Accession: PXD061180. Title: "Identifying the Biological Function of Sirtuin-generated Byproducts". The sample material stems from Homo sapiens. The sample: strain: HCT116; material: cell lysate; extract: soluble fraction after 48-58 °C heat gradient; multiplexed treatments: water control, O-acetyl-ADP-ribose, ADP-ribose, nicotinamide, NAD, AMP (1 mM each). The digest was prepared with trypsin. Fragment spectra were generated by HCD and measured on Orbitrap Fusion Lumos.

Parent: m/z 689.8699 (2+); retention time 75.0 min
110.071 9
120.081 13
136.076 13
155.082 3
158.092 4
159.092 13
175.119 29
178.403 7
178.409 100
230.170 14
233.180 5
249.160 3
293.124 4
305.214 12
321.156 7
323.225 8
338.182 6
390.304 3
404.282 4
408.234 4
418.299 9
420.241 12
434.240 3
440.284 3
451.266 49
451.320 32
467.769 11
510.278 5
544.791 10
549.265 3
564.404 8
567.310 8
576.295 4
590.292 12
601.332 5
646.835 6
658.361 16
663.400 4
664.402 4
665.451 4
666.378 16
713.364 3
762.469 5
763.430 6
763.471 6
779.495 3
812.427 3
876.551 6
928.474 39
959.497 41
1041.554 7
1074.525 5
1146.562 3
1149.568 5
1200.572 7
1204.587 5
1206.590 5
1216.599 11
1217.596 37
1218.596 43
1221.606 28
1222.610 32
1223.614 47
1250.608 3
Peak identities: 175.119: y1; 338.182: y2; 451.266: y3; 713.364: y5; 812.427: y6; 959.497: y7; 420.241: b1; 567.310: b2; 666.378: b3; 928.474: b5; 1041.554: b6; 158.092: y1-NH3; 321.156: y2-NH3; 434.240: y3-NH3; 549.265: y4-NH3; 120.081: imm(F); 136.076: imm(Y); 305.214: cleaved tag
Assignment: (tmtpro)-DFVFDIYR [99%]
PTMs: a TMTpro tag on the N-terminus
Chemical formula: C60[13C]7H96N12[15N]2O17
Intensity explained: 32%
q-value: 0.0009
Protein's organism: Homo sapiens
Measured neutral mass: 1377.725 Da
Residues whose order the peaks leave open: F4-D5